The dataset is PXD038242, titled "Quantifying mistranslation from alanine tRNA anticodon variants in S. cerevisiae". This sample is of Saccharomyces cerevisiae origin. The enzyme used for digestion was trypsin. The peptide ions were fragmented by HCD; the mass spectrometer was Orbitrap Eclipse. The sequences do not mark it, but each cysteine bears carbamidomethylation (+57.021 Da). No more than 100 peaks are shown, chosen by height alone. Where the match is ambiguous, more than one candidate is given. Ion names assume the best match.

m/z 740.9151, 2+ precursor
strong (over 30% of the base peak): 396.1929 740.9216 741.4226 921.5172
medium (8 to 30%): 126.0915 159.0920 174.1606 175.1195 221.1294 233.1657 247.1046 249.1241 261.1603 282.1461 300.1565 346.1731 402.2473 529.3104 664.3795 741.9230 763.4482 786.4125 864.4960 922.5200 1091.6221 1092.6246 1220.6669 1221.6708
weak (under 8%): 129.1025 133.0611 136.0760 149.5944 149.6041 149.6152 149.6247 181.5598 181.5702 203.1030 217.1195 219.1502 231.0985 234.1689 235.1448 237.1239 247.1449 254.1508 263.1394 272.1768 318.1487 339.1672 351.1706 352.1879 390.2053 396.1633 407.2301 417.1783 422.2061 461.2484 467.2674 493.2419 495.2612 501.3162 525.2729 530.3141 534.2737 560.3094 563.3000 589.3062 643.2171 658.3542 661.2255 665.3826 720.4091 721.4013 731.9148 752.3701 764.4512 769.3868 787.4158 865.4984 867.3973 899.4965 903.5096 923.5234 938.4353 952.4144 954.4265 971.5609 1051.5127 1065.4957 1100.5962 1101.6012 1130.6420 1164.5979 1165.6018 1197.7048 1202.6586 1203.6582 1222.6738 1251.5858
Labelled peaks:
ion	m/z
y1 +R	175.1195
y3 +GK(ac)	402.2473
y4 +V	501.3162
y5 +Y	664.3795
y6 +V	763.4482
y7 +T	864.4960
y8 +G	921.5172
y9 +K(ac)	1091.6221
y10 +E	1220.6669
b2 +FI	261.1603
b3 +E	390.2053
b4 +K(ac)	560.3094
y8-H2O	903.5096
y10-H2O	1202.6586
a2	233.1657
precursor-H2O++	731.9148
K(ac)-NH3 immonium	126.0915
Y immonium	136.0760
a2 13C	234.1689
y5 13C	665.3826
y6 13C	764.4512
y7 13C	865.4984
y8 13C	922.5200
y8 13C2	923.5234
y9 13C	1092.6246
y10-H2O 13C	1203.6582
y10 13C	1221.6708
y10 13C2	1222.6738
Peptide call: FIEK(ac)GTVYVGK(ac)R
Chance of being right: 90%
Formula: C69H109N17O19
Precursor mass error: +4.8 ppm
Intensity explained: 38%
Bond coverage: 9 of 11
Measured neutral mass: 1479.816 Da
Residues the ladder does not order: F1-I2, G10-K11